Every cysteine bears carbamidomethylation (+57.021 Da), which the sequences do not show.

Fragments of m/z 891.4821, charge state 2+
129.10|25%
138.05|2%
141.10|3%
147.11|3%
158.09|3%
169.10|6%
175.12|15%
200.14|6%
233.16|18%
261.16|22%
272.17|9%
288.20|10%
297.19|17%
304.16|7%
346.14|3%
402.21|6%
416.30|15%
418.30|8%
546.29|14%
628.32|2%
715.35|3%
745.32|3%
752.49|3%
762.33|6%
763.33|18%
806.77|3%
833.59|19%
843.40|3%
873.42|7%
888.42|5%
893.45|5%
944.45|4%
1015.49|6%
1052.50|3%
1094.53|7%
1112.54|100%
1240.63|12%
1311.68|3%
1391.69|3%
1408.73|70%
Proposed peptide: IFIPAKPATQSGTHGTR (prob. 0.99)
Modified residues: none
Chemical formula: C79H128N24O23
Theoretical neutral mass: 1780.9584 Da
Error: -4.9 ppm
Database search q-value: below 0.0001
Protein: NADH dehydrogenase [ubiquinone] iron-sulfur protein 4, mitochondrial (A0A3Q0KCV2)
Protein positions: 70-86
Protein's organism: Schistosoma mansoni
Precursor neutral mass: 1780.950 Da
Fragment annotation:
129.10|25% <unknown>
138.05|2% <unknown>
141.10|3% <int. PA-28>
147.11|3% <unknown>
158.09|3% <y1-17>
169.10|6% <int. PA>
175.12|15% <y1>
200.14|6% <int. AK>
233.16|18% <a2>
261.16|22% <b2>
272.17|9% <unknown>
288.20|10% <unknown>
297.19|17% <int. PAK>
304.16|7% <unknown>
346.14|3% <unknown>
402.21|6% <unknown>
416.30|15% <unknown>
418.30|8% <unknown>
546.29|14% <unknown>
628.32|2% <y6>
715.35|3% <y7>
745.32|3% <unknown>
752.49|3% <unknown>
762.33|6% <unknown>
763.33|18% <unknown>
806.77|3% <unknown>
833.59|19% <unknown>
843.40|3% <y8>
873.42|7% <unknown>
888.42|5% <unknown>
893.45|5% <unknown>
944.45|4% <y9>
1015.49|6% <y10>
1052.50|3% <unknown>
1094.53|7% <y11-18>
1112.54|100% <y11>
1240.63|12% <y12>
1311.68|3% <y13>
1391.69|3% <y14-17>
1408.73|70% <y14>

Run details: The biological source of the sample is Schistosoma mansoni. Recorded for this sample: material: male head; time: adult, 45 days after mouse infection; sex: male. The protein sample was treated with trypsin for digestion.